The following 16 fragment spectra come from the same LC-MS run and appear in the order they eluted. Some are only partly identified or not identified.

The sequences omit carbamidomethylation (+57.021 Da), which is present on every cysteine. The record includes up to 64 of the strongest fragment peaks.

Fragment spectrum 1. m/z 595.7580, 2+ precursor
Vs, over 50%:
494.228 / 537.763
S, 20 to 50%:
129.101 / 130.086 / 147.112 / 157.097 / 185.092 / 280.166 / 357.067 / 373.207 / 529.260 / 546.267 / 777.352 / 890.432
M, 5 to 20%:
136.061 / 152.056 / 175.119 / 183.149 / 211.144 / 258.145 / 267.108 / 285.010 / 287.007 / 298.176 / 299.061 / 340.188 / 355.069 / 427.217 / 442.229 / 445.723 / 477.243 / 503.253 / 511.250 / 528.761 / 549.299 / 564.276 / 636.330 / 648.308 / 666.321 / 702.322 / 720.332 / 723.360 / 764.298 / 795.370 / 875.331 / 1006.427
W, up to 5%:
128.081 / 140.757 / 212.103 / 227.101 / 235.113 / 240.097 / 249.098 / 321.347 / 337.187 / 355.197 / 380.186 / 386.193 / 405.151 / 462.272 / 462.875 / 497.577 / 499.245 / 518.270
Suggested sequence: SPLEHSS(ph)PEK
Chance of being right: 95%
Formula: C47H76N13O21P
Theoretical neutral mass: 1189.5016 Da
Protein match: Unconventional myosin-IXb (MYO9B, Q13459)
Taxon: Homo sapiens
What each peak is:
129.101 y1-H2O
130.086 y1-NH3
147.112 y1
157.097 a2
183.149 int(PL-CO)
185.092 b2
211.144 int(PL)
227.101 int(PE)
249.098 int(EH-H2O)
258.145 y2-H2O
267.108 int(EH)
280.166 b3-H2O
298.176 b3
340.188 int(PLE)
355.197 y3-H2O
373.207 y3
427.217 b4
442.229 y4-H3PO4
477.243 int(PLEH)
503.253 y9-H3PO4 2+
529.260 y5-H3PO4
546.267 b5-H2O
564.276 b5
666.321 y6-H3PO4
720.332 b7-H3PO4
764.298 y6
795.370 y7-H3PO4
875.331 y7-H2O
1006.427 y8

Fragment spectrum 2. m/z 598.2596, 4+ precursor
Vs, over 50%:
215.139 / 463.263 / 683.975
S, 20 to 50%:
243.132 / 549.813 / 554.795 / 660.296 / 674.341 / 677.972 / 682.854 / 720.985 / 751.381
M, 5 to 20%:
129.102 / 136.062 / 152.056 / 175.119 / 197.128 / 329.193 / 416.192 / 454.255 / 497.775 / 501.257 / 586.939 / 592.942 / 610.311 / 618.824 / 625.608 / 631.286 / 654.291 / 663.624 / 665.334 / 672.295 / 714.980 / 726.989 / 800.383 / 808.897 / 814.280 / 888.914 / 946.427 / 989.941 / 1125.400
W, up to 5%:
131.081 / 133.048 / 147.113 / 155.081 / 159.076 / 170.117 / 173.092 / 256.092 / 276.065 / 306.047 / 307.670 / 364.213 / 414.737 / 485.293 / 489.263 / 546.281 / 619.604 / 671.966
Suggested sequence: LEASDCDHQQNS(ph)PTLERPGR
Chance of being right: 99%
Formula: C92H149N32O39PS
Theoretical neutral mass: 2389.0118 Da
Protein match: Nicotinamide/nicotinic acid mononucleotide adenylyltransferase 1 (NMNAT1, Q9HAN9)
Taxon: Homo sapiens
What each peak is:
131.081 int(AS-CO)
155.081 int(PG)
159.076 int(AS)
175.119 y1
215.139 a2
243.132 b2
276.065 int(DC)
307.670 y5 2+
329.193 y3
364.213 y6 2+
414.737 y7 2+
454.255 y8-H2O 2+
463.263 y8 2+
485.293 y4
497.775 y9-H3PO4 2+
554.795 y10-H3PO4 2+
618.824 y11-H3PO4 2+
625.608 y15 3+
682.854 y12-H3PO4 2+
751.381 y13-H3PO4 2+
808.897 y14-H3PO4 2+
888.914 y15-H3PO4 2+
946.427 y16-H3PO4 2+
989.941 y17-H3PO4 2+

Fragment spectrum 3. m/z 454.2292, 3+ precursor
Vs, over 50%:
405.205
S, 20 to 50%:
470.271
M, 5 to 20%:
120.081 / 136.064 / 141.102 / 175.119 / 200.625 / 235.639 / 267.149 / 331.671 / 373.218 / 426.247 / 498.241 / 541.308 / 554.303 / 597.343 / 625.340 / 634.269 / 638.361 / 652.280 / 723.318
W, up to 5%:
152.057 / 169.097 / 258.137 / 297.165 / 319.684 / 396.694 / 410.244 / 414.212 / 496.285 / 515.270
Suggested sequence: RGT(ph)LSGAPAPPTR
Chance of being right: 80%
Next best: RGTLS(ph)GAPAPPTR (20%)
Positional isomers that this scan does not fully resolve.
Protein match: Kinesin-like protein KIFC1 (KIFC1, Q9BW19)
Taxon: Homo sapiens
What each peak is, assuming the first:
141.102 int(AP-CO)
169.097 int(AP)
175.119 y1
235.639 y4 2+
297.165 b3-H3PO4
319.684 y6 2+
373.218 y3
470.271 y4
541.308 y5
554.303 b6-H3PO4
625.340 b7-H3PO4
634.269 b6-H2O
638.361 y6
652.280 b6
723.318 b7

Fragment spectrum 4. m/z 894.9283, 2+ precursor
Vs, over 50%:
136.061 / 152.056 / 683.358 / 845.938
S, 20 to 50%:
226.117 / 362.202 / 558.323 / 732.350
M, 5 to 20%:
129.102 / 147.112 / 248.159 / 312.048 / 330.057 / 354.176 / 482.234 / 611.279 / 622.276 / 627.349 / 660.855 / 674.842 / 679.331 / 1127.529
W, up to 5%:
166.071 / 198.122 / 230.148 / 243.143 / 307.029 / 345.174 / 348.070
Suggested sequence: (pyro)-QITPQQQEKS(ph)PVNTK
Chance of being right: 99%
Formula: C73H122N21O29P
Theoretical neutral mass: 1787.8455 Da
Protein match: DNA-dependent protein kinase catalytic subunit (PRKDC, P78527)
Taxon: Homo sapiens
What each peak is:
129.102 y1-H2O
147.112 y1
198.122 int(PQ-CO)
226.117 int(PQ)
230.148 y2-H2O
248.159 y2
345.174 y3-NH3
354.176 int(PQQ)
362.202 y3
482.234 int(PQQQ)
558.323 y5
611.279 y10-NH3 2+
627.349 y6-H3PO4
679.331 b6
683.358 y12-H3PO4 2+
732.350 y12 2+
845.938 prec-H3PO4 2+

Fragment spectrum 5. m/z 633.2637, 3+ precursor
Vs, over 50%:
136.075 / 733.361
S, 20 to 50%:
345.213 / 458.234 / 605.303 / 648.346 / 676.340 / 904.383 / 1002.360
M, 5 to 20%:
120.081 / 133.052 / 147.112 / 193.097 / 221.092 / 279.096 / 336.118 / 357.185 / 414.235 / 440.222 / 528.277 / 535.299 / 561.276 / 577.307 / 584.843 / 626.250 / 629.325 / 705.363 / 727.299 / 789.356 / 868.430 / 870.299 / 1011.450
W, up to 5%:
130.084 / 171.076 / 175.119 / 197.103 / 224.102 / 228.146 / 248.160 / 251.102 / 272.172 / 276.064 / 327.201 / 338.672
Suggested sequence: RAETFAGYDCTNS(ph)PTK
Chance of being right: 99%
Formula: C76H117N22O31PS
Theoretical neutral mass: 1896.7713 Da
Protein match: Rho guanine nucleotide exchange factor 18 (ARHGEF18, Q6ZSZ5)
Taxon: Homo sapiens
What each peak is:
120.081 Imm-F
130.084 y1-NH3
136.075 Imm-Y
147.112 y1
193.097 int(GY-CO)
221.092 int(GY)
228.146 b2
248.160 y2
251.102 int(YD-CO)
276.064 int(DC)
279.096 int(YD)
327.201 y3-H2O
336.118 int(GYD)
338.672 b6 2+
345.213 y3
357.185 b3
414.235 y4-H3PO4
440.222 b4-H2O
458.234 b4
528.277 y5-H3PO4
577.307 a5
605.303 b5
626.250 y5
629.325 y6-H3PO4
648.346 a6
676.340 b6
705.363 a7
727.299 y6
733.361 b7
789.356 y7-H3PO4
870.299 y7-NH3
904.383 y8-H3PO4
1002.360 y8
1011.450 b9

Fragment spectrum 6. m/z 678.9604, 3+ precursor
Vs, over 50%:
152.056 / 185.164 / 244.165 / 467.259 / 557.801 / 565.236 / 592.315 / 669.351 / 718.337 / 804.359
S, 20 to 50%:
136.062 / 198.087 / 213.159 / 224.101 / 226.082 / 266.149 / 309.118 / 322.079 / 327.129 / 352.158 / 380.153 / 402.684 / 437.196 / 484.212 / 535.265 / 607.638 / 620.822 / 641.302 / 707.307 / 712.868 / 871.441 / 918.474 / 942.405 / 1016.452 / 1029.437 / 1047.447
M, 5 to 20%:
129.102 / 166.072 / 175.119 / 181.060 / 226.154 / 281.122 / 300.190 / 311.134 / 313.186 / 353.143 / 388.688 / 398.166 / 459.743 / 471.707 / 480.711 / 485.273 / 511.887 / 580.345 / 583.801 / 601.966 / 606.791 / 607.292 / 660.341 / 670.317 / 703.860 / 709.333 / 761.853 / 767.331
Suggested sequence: QNTASPGS(ph)PVNSHLPGS(ph)PK
Chance of being right: 99%
Formula: C79H129N25O34P2
Theoretical neutral mass: 2033.8609 Da
Protein match: PH and SEC7 domain-containing protein 4 (PSD4, Q8NDX1)
Taxon: Homo sapiens
What each peak is:
129.102 y1-H2O
226.082 b2-NH3
226.154 y2-H2O
244.165 y2
313.186 y3-H3PO4
322.079 int(PGS(ph))
327.129 b3-NH3
398.166 b4-NH3
459.743 y9-H3PO4 2+
467.259 y5-H3PO4
484.212 b5-H2O
557.801 y11-H3PO4 2+
565.236 y5
580.345 y6-H3PO4
606.791 y11 2+
607.292 y11 2+ M+1
641.302 y12-H3PO4 2+
718.337 y14-H3PO4 2+
761.853 y15-H3PO4 2+
767.331 y14 2+
918.474 y9-H3PO4
1016.452 y9

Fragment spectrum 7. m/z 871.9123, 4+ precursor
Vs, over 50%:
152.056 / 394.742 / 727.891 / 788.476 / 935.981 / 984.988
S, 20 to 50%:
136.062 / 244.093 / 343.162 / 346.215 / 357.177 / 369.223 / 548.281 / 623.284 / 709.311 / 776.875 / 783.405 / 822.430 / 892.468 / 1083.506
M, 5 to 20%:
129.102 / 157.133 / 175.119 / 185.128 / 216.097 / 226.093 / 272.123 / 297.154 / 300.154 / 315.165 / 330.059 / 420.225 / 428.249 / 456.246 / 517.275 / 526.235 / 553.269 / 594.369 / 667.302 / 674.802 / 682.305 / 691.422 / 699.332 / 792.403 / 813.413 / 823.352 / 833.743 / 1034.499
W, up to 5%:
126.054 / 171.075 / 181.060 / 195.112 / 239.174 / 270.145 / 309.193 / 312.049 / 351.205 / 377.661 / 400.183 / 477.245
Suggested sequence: IADGVNEINTENM(ox)VSSIEPEKQDS(ph)PPPKPPR
Chance of being right: 99%
Formula: C144H235N40O56PS
Theoretical neutral mass: 3483.6229 Da
Protein match: Tyrosine-protein phosphatase non-receptor type 12 (PTPN12, Q05209)
Taxon: Homo sapiens
What each peak is:
157.133 a2
175.119 y1
185.128 b2
195.112 int(PP)
216.097 int(NT)
244.093 int(NE)
272.123 int(DGV)
300.154 b3
343.162 int(VNE)
346.215 y6 2+
357.177 b4
369.223 y3
394.742 y7 2+
400.183 int(GVNE)
428.249 a5
456.246 b5
553.269 b6-NH3
594.369 y5
682.305 b7-NH3
691.422 y6
699.332 b7
727.891 y13-H3PO4 2+
776.875 y13 2+
788.476 y7
792.403 y14-H3PO4 2+
892.468 y16-H3PO4 2+
935.981 y17-H3PO4 2+
1034.499 y18 2+

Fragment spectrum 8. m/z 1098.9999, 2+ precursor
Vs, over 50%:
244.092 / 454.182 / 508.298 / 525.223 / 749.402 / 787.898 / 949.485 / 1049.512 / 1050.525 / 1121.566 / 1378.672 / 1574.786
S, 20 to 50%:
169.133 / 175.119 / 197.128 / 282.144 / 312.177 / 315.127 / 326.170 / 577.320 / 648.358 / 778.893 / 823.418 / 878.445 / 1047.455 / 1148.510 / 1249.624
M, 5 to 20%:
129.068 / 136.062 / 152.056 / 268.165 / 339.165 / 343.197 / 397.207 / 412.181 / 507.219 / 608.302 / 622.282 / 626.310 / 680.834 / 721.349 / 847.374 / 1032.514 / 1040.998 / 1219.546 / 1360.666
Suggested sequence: (pyro)-QVAGDAPVEQATAETAS(ph)PVHR
Chance of being right: 99%
Formula: C89H142N27O36P
Theoretical neutral mass: 2195.9848 Da
Protein match: Ras-responsive element-binding protein 1 (RREB1, Q92766)
Taxon: Homo sapiens
What each peak is:
169.133 int(PV-CO)
175.119 y1
197.128 int(PV)
244.092 int(AGD)
268.165 int(APV)
282.144 b3
312.177 y2
315.127 int(AGDA)
326.170 int(PVE)
339.165 b4
397.207 int(APVE)
507.219 b6-H2O
508.298 y4
525.223 b6
577.320 y5-H3PO4
622.282 b7
626.310 int(PVEQAT)
648.358 y6-H3PO4
721.349 b8
749.402 y7-H3PO4
787.898 y15-H3PO4 2+
823.418 y16-H3PO4 2+
847.374 y7
878.445 y8-H3PO4
949.485 y9-H3PO4
1047.455 y9
1050.525 y10-H3PO4
1121.566 y11-H3PO4
1148.510 y10
1219.546 y11
1249.624 y12-H3PO4
1378.672 y13-H3PO4
1574.786 y15-H3PO4

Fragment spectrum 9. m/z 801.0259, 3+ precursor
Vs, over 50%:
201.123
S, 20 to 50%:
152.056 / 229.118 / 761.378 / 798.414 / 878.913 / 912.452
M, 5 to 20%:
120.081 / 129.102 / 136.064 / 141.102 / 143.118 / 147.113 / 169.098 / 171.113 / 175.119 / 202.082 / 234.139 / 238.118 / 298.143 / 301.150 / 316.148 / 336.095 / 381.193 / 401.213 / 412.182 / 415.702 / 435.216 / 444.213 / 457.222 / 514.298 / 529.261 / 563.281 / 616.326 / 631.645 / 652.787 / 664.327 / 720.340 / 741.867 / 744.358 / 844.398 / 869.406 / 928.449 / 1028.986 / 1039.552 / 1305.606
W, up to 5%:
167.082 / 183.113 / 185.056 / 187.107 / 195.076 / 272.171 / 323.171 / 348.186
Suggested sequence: DLSNVSNIHSSFATS(ph)PTGASNSK
Chance of being right: 90%
Formula: C96H154N29O41P
Theoretical neutral mass: 2400.0595 Da
Protein match: Ankyrin repeat domain-containing protein 12 (ANKRD12, Q6UB98)
Taxon: Homo sapiens
What each peak is:
120.081 Imm-F
129.102 y1-H2O
147.113 y1
169.098 int(VS-H2O)
187.107 int(VS)
201.123 a2
202.082 int(SN)
229.118 b2
298.143 b3-H2O
301.150 int(SNV)
316.148 b3
348.186 y3
381.193 y8 2+
412.182 b4-H2O
415.702 y9-H3PO4 2+
435.216 y4
529.261 b5
563.281 y6
664.327 y7
744.358 y8-NH3
761.378 y8
844.398 y17-H3PO4 2+

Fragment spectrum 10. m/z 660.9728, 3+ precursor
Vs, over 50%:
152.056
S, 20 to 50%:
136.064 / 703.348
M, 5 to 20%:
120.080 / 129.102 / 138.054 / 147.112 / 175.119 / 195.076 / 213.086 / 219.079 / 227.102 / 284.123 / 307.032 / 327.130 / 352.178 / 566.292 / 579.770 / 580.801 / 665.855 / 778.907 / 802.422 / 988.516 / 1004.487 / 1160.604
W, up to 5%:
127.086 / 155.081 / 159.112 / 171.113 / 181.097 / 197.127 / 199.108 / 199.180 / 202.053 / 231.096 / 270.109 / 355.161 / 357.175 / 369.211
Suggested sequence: GGET(ph)PEGLATSVVHYGAGAK
Chance of being right: 90%
Formula: C82H130N23O32P
Theoretical neutral mass: 1979.8990 Da
Protein match: Proline-rich protein 12 (PRR12, Q9ULL5)
Taxon: Homo sapiens
What each peak is:
129.102 y1-H2O
147.112 y1
284.123 int(PEG)
327.130 b4-H3PO4
352.178 y7 2+
566.292 y6
580.801 y12 2+
665.855 y14 2+
703.348 y7
778.907 y16 2+
802.422 y8
988.516 y10
1160.604 y12

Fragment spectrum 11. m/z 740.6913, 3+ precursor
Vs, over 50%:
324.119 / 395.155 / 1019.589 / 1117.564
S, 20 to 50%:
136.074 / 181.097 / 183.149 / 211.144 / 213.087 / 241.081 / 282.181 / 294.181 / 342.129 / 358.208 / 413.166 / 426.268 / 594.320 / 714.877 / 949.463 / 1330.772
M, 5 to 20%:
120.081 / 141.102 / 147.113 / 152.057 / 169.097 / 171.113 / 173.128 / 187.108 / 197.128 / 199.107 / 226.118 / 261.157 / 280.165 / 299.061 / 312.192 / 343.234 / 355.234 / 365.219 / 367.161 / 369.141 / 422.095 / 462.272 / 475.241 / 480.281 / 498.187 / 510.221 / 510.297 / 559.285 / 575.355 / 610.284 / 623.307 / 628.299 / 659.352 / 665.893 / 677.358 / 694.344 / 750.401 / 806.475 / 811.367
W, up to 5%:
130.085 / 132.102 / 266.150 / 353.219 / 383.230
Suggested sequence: (ac)-S(ph)ETAPLAPTIPAPAEKT(ph)PVK
Chance of being right: 95%
Formula: C93H156N22O36P2
Theoretical neutral mass: 2219.0528 Da
Protein match: Histone H1.3 (H1-3, P16402)
Taxon: Homo sapiens
What each peak is:
130.085 y1-NH3
141.102 int(AP-CO)
147.113 y1
169.097 int(AP)
171.113 int(PT-CO)
181.097 int(PT-H2O)
183.149 int(PL-CO)
197.128 int(PV)
199.107 int(PT)
211.144 int(PL)
241.081 b2-H3PO4
266.150 int(PAP)
282.181 int(APL)
294.181 int(PTI-H2O)
312.192 int(PTI)
342.129 b3-H3PO4
343.234 y3
353.219 int(APLA)
383.230 int(TAPL)
413.166 b4-H3PO4
422.095 b3-H2O
426.268 y4-H3PO4
475.241 y8 2+
480.281 int(PLAPT)
510.221 b5-H3PO4
510.297 y10-H3PO4 2+
559.285 y10 2+
594.320 y17 3+
623.307 b6-H3PO4
665.893 y13-H3PO4 2+
694.344 b7-H3PO4
714.877 y13 2+
750.401 y14 2+
806.475 y16-H3PO4 2+
1019.589 y10-H3PO4
1117.564 y10
1330.772 y13-H3PO4

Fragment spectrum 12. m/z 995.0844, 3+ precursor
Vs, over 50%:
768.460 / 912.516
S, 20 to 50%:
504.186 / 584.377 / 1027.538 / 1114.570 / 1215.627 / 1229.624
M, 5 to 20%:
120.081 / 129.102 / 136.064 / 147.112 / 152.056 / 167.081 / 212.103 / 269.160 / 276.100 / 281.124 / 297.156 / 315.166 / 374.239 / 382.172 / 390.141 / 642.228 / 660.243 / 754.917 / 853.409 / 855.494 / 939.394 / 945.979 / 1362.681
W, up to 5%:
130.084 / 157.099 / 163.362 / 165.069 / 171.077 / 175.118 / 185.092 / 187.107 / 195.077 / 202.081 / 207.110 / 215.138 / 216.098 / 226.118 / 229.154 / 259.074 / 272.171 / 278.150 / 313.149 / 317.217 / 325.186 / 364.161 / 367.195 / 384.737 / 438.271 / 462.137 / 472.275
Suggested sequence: M(ox)QNNSS(ph)PSIS(ph)PNTSFTSDGSPSPLGGIK
Chance of being right: 60%
Next best: M(ox)QNNS(ph)SPSIS(ph)PNTSFTSDGSPSPLGGIK (15%); M(ox)QNNSSPS(ph)IS(ph)PNTSFTSDGSPSPLGGIK (5%); M(ox)QNNSS(ph)PS(ph)ISPNTSFTSDGSPSPLGGIK (5%)
Positional isomers that this scan does not fully resolve.
Protein match: 5'-3' exoribonuclease 2 (XRN2, Q9H0D6)
Taxon: Homo sapiens
What each peak is, assuming the first:
120.081 Imm-F
129.102 y1-H2O
130.084 y1-NH3
147.112 y1
157.099 int(PS-CO)
167.081 int(PS-H2O)
185.092 int(PS)
202.081 int(NS)
212.103 b2-CH4SO
216.098 int(NT)
259.074 b2-NH3
276.100 b2
313.149 int(PNT)
317.217 y3
325.186 int(PLGG)
374.239 y4
384.737 y8 2+
390.141 b3
438.271 int(PLGGI)
504.186 b4
584.377 y6
660.243 b6-H3PO4
768.460 y8
855.494 y9
912.516 y10
1027.538 y11
1114.570 y12
1215.627 y13
1362.681 y14

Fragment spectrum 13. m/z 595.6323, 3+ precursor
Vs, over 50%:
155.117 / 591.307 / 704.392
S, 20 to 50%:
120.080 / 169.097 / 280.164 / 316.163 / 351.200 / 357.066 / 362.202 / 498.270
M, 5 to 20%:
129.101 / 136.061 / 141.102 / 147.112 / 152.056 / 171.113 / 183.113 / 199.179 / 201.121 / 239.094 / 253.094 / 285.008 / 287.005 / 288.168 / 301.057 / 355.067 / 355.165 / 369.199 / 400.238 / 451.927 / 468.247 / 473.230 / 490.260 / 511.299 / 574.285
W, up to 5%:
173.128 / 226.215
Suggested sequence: S(ph)LPAFPTSSLLTQSQK
Chance of being right: 90%
Formula: C76H126N19O28P
Theoretical neutral mass: 1783.8757 Da
Protein match: Lysosomal-trafficking regulator (LYST, Q99698)
Taxon: Homo sapiens
What each peak is:
120.080 Imm-F
129.101 y1-H2O
141.102 int(PA-CO)
147.112 y1
169.097 int(PA)
173.128 int(SL-CO)
183.113 b2-H3PO4
201.121 int(SL)
253.094 a2
280.164 b3-H3PO4
316.163 int(PAF)
351.200 b4-H3PO4
362.202 y3
400.238 y7-H2O 2+
473.230 y4-NH3
490.260 y4
498.270 b5-H3PO4
574.285 y5-NH3
591.307 y5
704.392 y6

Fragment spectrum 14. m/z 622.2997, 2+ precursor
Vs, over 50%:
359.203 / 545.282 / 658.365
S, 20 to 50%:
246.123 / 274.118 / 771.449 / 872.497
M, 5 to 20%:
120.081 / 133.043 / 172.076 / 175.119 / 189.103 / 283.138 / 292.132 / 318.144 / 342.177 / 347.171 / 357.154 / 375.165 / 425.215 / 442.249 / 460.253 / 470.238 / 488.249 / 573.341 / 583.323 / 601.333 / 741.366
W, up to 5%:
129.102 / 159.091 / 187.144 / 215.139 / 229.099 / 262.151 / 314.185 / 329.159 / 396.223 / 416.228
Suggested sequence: GS(ph)FTLLWPSR
Chance of being right: 98%
Formula: C55H83N14O17P
Theoretical neutral mass: 1242.5798 Da
Protein match: Unconventional myosin-Ig (MYO1G, B0I1T2)
Taxon: Homo sapiens
What each peak is:
120.081 Imm-F
159.091 Imm-W
175.119 y1
187.144 int(TL-CO)
215.139 int(TL)
262.151 y2
274.118 b3-H3PO4
342.177 y3-NH3
359.203 y3
375.165 b4-H3PO4
488.249 b5-H3PO4
545.282 y4
601.333 b6-H3PO4
658.365 y5
771.449 y6
872.497 y7

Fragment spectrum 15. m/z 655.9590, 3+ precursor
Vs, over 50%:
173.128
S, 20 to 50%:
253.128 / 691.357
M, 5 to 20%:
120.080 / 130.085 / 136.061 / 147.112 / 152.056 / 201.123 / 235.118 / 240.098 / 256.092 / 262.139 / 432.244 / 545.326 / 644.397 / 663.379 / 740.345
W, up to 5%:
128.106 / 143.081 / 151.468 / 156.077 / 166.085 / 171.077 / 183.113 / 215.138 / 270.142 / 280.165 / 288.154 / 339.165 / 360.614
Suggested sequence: SLSTS(ph)GES(ph)LYHVLGLDK
Chance of being right: 45%
Next best: SLSTSGES(ph)LY(ph)HVLGLDK (20%); SLSTS(ph)GESLY(ph)HVLGLDK (20%)
Positional isomers that this scan does not fully resolve.
Protein match: DnaJ homolog subfamily C member 5 (DNAJC5, Q9H3Z4)
Taxon: Homo sapiens
What each peak is, assuming the first:
130.085 y1-NH3
147.112 y1
173.128 a2
183.113 b2-H2O
201.123 b2
262.139 y2
270.142 b3-H2O
288.154 b3
432.244 y4
545.326 y5
644.397 y6
740.345 y13-H3PO4 2+

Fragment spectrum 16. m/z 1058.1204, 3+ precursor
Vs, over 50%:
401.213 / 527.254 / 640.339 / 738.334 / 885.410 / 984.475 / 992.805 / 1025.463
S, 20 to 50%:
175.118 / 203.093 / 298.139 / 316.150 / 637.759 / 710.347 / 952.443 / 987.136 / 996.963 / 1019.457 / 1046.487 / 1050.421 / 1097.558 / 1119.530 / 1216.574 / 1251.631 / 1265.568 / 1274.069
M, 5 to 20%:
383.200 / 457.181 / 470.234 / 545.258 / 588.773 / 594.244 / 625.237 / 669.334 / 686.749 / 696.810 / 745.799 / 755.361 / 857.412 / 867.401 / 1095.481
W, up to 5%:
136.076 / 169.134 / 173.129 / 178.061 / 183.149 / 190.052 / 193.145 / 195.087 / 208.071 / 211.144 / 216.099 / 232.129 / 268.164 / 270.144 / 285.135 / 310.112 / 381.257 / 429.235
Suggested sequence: DSLLDGHFVLATLSDTDSHS(ph)QDLGS(ph)PER
Chance of being right: 98%
Formula: C127H200N36O55P2
Theoretical neutral mass: 3171.3435 Da
Protein match: Cell cycle checkpoint control protein RAD9A (RAD9A, Q99638)
Taxon: Homo sapiens
What each peak is:
175.118 y1
195.087 int(GH)
285.135 int(HF)
298.139 b3-H2O
310.112 int(DGH)
316.150 b3
383.200 y3-H2O
401.213 y3
429.235 b4
457.181 int(DGHF)
470.234 y4-H3PO4
527.254 y5-H3PO4
594.244 y10-H3PO4 2+
625.237 y5
637.759 y11-H3PO4 2+
640.339 y6-H3PO4
686.749 y11 2+
710.347 a7
738.334 b7
745.799 y13-H3PO4 2+
755.361 y7-H3PO4
857.412 a8
867.401 b8-H2O
885.410 b8
984.475 b9
1025.463 prec-H3PO4 3+
1050.421 y9-H3PO4
1095.481 y20-H3PO4 2+
1097.558 b10
1251.631 b12-H2O
1265.568 b23-H2O 2+

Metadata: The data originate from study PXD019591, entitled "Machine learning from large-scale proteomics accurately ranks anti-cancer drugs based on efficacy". organism=Homo sapiens. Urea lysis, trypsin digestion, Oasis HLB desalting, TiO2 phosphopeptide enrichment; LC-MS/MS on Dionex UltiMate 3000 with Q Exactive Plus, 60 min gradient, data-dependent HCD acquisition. Conditions of this sample: material: cancer cell line. The enzyme used for digestion was trypsin. Measurements were performed with Q Exactive Plus as the instrument.